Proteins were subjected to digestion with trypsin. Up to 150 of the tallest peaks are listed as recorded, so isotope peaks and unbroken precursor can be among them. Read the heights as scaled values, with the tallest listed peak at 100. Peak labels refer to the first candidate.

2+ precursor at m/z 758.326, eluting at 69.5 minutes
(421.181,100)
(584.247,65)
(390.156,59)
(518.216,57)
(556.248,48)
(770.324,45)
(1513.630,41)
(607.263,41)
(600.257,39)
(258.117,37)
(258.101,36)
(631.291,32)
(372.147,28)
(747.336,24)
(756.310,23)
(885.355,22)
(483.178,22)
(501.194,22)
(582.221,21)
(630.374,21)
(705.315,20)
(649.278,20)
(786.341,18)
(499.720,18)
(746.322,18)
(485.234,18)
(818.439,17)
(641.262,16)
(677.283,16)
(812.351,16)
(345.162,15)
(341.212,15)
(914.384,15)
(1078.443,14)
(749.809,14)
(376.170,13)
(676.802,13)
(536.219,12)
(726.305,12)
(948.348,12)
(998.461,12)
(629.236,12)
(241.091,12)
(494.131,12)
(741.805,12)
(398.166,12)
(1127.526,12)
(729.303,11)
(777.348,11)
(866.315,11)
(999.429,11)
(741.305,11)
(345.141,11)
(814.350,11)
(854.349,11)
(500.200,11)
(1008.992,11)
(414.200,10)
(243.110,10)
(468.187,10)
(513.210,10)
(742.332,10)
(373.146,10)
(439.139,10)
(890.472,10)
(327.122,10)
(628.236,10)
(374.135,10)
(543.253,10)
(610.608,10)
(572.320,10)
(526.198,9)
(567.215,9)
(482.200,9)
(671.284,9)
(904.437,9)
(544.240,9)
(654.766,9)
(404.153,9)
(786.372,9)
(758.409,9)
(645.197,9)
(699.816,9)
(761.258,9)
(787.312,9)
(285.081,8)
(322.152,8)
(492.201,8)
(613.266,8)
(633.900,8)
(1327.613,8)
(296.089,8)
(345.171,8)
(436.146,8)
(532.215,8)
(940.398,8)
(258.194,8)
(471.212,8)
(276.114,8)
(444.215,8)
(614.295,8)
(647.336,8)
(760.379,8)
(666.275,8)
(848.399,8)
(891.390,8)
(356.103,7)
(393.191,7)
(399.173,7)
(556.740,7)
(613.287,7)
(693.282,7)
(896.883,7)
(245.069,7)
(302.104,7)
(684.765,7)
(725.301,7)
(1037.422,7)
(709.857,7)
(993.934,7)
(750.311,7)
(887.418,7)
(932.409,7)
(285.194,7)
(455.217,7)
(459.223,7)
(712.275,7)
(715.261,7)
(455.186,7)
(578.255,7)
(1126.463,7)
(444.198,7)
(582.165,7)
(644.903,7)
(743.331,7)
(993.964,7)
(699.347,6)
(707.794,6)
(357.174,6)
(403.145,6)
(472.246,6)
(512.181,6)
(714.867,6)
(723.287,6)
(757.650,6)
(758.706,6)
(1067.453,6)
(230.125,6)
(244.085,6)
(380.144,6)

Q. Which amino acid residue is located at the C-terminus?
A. Glutamine (Q).

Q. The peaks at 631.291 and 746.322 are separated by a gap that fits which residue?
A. Difference 115.031, in line with aspartate (D) (residue mass 115.027).

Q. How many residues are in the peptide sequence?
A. Residues: 11.

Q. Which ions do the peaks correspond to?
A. 276.114 -> y2 +EQ | 390.156 -> y3 +N | 518.216 -> y4 +Q | 631.291 -> y5 +L | 746.322 -> y6 +D | 932.409 -> y7 +W | 258.117 -> b2 +WA | 421.181 -> b3 +Y | 584.247 -> b4 +Y | 770.324 -> b5 +W | 885.355 -> b6 +D | 998.461 -> b7 +L | 372.147 -> y3-H2O | 500.200 -> y4-H2O | 501.194 -> y4-NH3 | 613.287 -> y5-H2O | 729.303 -> y6-NH3 | 914.384 -> y7-H2O | 1078.443 -> y8-NH3 | 230.125 -> a2 | 393.191 -> a3 | 556.248 -> a4 | 742.332 -> a5 | 749.809 -> precursor-NH3++ | 357.174 -> DLQ internal | 398.166 -> AYY internal | 471.212 -> DLQN internal | 485.234 -> LQNE internal | 513.210 -> YYW internal | 543.253 -> WDLQ internal | 578.255 -> YWDL internal | 628.236 -> YYWD internal | 743.331 -> a5 isotope | 750.311 -> precursor-NH3++ isotope

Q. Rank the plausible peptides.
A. WAYYWDLQNEQ (confidence 0.99)